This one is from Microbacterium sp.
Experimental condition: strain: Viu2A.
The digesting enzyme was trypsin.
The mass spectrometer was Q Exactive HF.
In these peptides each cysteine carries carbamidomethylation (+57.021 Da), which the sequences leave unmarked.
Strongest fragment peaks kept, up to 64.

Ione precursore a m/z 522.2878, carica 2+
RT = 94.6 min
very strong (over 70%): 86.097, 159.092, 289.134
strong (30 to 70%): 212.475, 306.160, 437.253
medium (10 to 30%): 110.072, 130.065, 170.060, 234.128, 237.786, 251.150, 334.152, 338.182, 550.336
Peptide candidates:
1. LHVSLAM[Oxidation]TR: good, 90%
PTMs: oxidation on M7
Formula: C44H78N14O13S
Share of listed intensity explained: 32%
Neutral mass: 1042.561 Da
Fragment annotation: immonium L/I 86.10 | immonium H 110.07 | b2 251.15 | b4 437.25 | b5 550.34